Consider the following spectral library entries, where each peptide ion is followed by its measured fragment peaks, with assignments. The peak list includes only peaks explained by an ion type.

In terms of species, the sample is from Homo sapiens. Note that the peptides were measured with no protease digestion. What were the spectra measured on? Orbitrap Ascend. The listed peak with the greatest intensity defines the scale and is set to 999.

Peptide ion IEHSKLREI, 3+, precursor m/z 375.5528
110.071; 305 (immonium H)
417.246; 156 (y3)
530.331; 176 (y4)
658.426; 280 (y5)
745.458; 999 (y6)
864.506; 186 (b7)
882.516; 386 (y7)
975.530; 189 (b8-H2O)
993.548; 643 (b8)
1011.561; 391 (y8)
Certainty: 99%